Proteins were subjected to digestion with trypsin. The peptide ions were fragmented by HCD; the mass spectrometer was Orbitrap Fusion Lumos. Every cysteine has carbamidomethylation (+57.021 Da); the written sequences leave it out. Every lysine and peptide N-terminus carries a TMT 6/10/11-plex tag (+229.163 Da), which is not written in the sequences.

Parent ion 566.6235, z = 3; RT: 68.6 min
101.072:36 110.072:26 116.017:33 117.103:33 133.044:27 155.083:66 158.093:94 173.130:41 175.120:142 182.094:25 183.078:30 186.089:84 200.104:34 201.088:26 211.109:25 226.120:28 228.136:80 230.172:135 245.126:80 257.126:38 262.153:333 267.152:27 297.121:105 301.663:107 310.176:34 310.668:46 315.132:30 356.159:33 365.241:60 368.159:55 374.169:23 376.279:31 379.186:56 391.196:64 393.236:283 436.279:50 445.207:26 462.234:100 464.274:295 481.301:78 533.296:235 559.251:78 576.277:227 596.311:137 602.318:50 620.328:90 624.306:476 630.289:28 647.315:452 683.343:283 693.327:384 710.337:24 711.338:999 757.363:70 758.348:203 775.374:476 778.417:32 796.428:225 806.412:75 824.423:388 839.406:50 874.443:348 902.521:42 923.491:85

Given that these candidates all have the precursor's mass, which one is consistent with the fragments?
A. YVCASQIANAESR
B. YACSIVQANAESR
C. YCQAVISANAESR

Final answer: B, YACSIVQANAESR.

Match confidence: 99%
Matched peaks:
- immonium Q, 101.07
- immonium C(cam), 133.04
- y1-NH3, 158.09
- y1, 175.12
- internal AE-H2O, 183.08
- internal AN, 186.09
- internal QA, 200.10
- internal AE, 201.09
- internal VQ, 228.14
- intact tag, 230.17
- y2-NH3, 245.13
- internal ANA, 257.13
- y2, 262.15
- internal NAE-H2O, 297.12
- internal NAE, 315.13
- a1, 365.24
- y3-NH3, 374.17
- y7-H2O^2+, 379.19
- y3, 391.20
- b1, 393.24
- a2, 436.28
- y4-NH3, 445.21
- y4, 462.23
- b2, 464.27
- y5-NH3, 559.25
- y5, 576.28
- a3, 596.31
- b3, 624.31
- y6-NH3, 630.29
- y6, 647.32
- a4, 683.34
- b4-H2O, 693.33
- b4, 711.34
- y7-H2O, 757.36
- y7-NH3, 758.35
- y7, 775.37
- a5, 796.43
- b5-H2O, 806.41
- b5, 824.42
- y8, 874.44
- b6, 923.49